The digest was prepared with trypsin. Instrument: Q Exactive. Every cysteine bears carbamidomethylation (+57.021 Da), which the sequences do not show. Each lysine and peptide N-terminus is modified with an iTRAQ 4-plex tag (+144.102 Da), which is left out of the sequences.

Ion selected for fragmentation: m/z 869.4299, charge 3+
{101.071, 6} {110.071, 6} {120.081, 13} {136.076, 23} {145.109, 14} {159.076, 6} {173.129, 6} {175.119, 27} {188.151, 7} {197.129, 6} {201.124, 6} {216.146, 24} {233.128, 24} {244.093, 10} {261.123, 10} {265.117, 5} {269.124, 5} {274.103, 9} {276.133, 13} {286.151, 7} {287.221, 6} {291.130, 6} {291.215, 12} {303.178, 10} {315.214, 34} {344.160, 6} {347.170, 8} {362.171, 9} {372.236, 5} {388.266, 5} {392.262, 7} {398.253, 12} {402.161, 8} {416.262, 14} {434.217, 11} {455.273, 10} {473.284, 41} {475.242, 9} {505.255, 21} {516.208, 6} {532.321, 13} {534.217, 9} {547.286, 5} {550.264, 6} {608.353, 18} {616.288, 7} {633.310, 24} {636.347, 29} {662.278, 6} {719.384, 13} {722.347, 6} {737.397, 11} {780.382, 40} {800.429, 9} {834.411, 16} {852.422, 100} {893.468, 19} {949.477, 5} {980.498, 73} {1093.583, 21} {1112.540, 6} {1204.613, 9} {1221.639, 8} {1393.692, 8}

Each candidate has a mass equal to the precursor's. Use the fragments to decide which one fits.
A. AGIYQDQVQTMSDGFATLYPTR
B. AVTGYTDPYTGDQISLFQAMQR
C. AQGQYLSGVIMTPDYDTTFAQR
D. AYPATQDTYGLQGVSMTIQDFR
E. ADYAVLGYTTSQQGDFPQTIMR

B fits best. Matched b and y ions stand at 2 for A, 20 for B, 4 for C, 2 for D and 2 for E.

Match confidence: 0.99
Fragment ions:
- 175.119: y1
- 303.178: y2
- 434.217: y3
- 505.255: y4
- 633.310: y5
- 780.382: y6
- 893.468: y7
- 980.498: y8
- 1093.583: y9
- 1221.639: y10
- 1393.692: y12
- 216.146: b1
- 315.214: b2
- 416.262: b3
- 473.284: b4
- 636.347: b5
- 737.397: b6
- 852.422: b7
- 949.477: b8
- 1112.540: b9
- 286.151: y2-NH3
- 616.288: y5-NH3
- 1204.613: y10-NH3
- 398.253: b3-H2O
- 455.273: b4-H2O
- 719.384: b6-H2O
- 834.411: b7-H2O
- 188.151: a1
- 287.221: a2
- 388.266: a3
- 608.353: a5
- 159.076: internal TG
- 173.129: internal VT-CO
- 201.124: internal VT
- 233.128: internal PY-CO
- 244.093: internal DQ
- 261.123: internal PY
- 265.117: internal YT
- 274.103: internal TGD
- 276.133: internal FQ
- 344.160: internal PYT-H2O
- 347.170: internal FQA
- 362.171: internal PYT
- 402.161: internal TGDQ
- 534.217: internal PYTGD
- 662.278: internal PYTGDQ
- 101.071: Imm-Q
- 120.081: Imm-F
- 136.076: Imm-Y
- 145.109: whole tag